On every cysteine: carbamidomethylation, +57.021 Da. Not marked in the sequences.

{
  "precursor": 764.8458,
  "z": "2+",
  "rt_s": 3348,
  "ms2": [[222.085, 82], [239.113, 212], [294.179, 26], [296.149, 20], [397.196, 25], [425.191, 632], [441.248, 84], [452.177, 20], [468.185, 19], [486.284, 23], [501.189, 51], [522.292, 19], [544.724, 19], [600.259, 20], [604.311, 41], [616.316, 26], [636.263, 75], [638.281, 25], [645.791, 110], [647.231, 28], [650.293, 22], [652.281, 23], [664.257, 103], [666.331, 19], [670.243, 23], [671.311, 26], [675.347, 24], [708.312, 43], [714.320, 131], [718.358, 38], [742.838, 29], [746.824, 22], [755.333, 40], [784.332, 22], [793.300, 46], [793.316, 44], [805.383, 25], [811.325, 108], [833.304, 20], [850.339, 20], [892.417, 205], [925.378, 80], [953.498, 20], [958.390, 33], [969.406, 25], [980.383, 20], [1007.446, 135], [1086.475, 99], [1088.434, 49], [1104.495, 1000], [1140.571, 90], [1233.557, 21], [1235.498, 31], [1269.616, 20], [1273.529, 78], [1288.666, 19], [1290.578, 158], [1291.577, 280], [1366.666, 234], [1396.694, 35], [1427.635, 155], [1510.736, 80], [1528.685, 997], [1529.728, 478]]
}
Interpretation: THWPDSSNYFFK (0.99)
PTMs: none
Molecular formula: C73H93N17O20
Theoretical neutral mass: 1527.6783 Da
Precursor error: -0.8 ppm
Matched intensity: 68%
Cleavages seen: 10 of 11
Protein: Complement component c3b, tandem duplicate 2 (LOC109047018, A0A8C2FSH7)
Precursor neutral mass: 1527.677 Da
Order taken from the database: F11-K12
Annotation: y2 at 294.179; y3 at 441.248; y4 at 604.311; y5 at 718.358; y6 at 805.383; y7 at 892.417; y8 at 1007.446; y9 at 1104.495; y10 at 1290.578; y10++ at 645.791; y11 at 1427.635; y11++ at 714.320; b2 at 239.113; b3 at 425.191; b7 at 811.325; b8 at 925.378; b9 at 1088.434; b9++ at 544.724; b10 at 1235.498; y9-H2O at 1086.475; b7-H2O at 793.316; a3 at 397.196; precursor at 1528.685; internal SSNY at 452.177; internal PDSSN at 501.189; internal PDSSNY at 664.257
Further peaks fit a co-eluting peptide: YPESTTSLEFEVK (2+), giving y4 at 522.292; y10 at 1140.571; y11 at 1269.616; y12 at 1366.666

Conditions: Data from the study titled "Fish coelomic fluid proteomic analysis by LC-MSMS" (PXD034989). The protein sample was treated with trypsin for digestion. Spectra from timsTOF Pro.